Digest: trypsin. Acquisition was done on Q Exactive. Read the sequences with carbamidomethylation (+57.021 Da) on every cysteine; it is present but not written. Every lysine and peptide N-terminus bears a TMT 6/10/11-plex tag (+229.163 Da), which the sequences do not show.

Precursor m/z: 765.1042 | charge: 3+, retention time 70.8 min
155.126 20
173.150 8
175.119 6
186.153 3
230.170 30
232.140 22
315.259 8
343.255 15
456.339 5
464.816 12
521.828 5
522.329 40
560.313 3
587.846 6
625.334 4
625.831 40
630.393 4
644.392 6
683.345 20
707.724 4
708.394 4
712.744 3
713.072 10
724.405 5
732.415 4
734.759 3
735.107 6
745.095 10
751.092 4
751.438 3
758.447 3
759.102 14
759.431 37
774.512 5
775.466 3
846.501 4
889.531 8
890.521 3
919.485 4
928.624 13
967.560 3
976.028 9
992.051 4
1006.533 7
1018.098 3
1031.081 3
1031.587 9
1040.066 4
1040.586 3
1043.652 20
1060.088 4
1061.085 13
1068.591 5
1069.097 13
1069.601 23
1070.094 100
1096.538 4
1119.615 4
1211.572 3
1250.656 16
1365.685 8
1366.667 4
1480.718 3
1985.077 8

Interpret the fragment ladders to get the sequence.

Since the precursor at m/z 765.1042 has charge 3+, its neutral mass is 2292.291 Da.

y fragments, read from the C-terminus, starting with one water and one proton (19.018):
y1 175.119: +156.101 = R
y2 232.140: +57.021 = G
y ion 775.466: +543.326 = maybe K(+229.16) + W; order not shown
y ion 846.501: +71.035 = A
y ion 1006.533: +160.032 = C(+57.02)
y ion 1119.615: +113.082 = L/I
y ion 1250.656: +131.041 = M
y ion 1365.685: +115.029 = D
y ion 1480.718: +115.033 = D
The whole peptide (MH+) lies 812.58 above the last y ion, matching a gap (residues unknown)

b ladder, read from the N-terminal end, beginning with a proton (1.007):
b1 343.255: +342.248 = L/I with the terminal +229.16
b2 456.339: +113.084 = L/I
b4 928.624: +472.285 = maybe D + K(+229.16); order not shown
b5 1043.652: +115.028 = D

From b 456.339, y 1480.718 and the neutral mass: 357.25 = K(+229.16)

Partial sequence: LLKDDMLCA[543.326]GR. L stands for leucine or isoleucine, which have the same mass.

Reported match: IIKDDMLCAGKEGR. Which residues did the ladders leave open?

The gap of 543.326 is GK[TMT6plex]E, calculated 543.322.
Peptide mass: 2292.290 Da (calculated).

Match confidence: secure, 99%
Fragment assignments:
- y1, 175.119
- tag ion, 230.170
- y2, 232.140
- a1, 315.259
- b1, 343.255
- b2, 456.339
- b4^2+, 464.816
- b5^2+, 522.329
- y8^2+, 560.313
- b6^2+, 587.846
- y9^2+, 625.831
- b7^2+, 644.392
- y10^2+, 683.345
- b8^2+, 724.405
- parent-H2O^3+, 759.102
- parent-NH3^3+, 759.431
- y5, 775.466
- y6, 846.501
- y12^2+, 919.485
- b4, 928.624
- y13^2+, 976.028
- y7, 1006.533
- b12^2+, 1031.587
- b5, 1043.652
- b13^2+, 1060.088
- y8, 1119.615
- y9, 1250.656
- y10, 1365.685
- y11, 1480.718